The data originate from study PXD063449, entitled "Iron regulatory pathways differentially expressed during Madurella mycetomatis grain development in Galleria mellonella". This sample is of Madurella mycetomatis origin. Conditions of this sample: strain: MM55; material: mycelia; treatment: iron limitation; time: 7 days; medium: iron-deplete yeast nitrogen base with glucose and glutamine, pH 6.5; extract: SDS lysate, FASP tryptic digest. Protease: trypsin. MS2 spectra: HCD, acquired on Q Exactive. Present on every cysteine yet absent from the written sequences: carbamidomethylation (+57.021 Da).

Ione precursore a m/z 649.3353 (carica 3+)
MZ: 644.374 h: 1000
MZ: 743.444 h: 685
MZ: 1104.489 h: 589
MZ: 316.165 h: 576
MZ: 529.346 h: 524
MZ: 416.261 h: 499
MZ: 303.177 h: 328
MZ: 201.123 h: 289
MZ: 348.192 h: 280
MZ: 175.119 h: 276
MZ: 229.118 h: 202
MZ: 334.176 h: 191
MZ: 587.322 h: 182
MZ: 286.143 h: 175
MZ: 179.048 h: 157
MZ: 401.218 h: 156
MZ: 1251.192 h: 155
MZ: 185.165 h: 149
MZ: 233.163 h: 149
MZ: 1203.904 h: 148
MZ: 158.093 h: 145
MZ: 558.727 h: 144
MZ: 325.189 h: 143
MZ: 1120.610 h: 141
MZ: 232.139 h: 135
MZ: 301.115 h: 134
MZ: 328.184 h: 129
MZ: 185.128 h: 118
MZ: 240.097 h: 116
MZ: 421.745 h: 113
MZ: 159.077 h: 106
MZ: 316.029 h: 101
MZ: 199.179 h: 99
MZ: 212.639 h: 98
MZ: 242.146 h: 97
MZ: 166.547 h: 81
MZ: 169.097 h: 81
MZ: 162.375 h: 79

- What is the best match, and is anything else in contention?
  KVDLMDEGTDVVDILAGR
Match confidence: 99%

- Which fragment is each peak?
  y1-NH3 158.093
GT internal 159.077
y1 175.119
LA internal 185.128
DL-CO internal 201.123
DL internal 229.118
y2 232.139
y3 303.177
b3-H2O 325.189
VDL internal 328.184
y4 416.261
y5 529.346
b5 587.322
y6 644.374
y7 743.444
b10 1104.489

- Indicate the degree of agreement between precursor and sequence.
  The computed m/z is 649.3348; the error is therefore +0.7 ppm.

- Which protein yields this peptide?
  Vacuolar protein sorting-associated protein 1 (MMYC01_209083, A0A175VUR8), residues 235 to 252.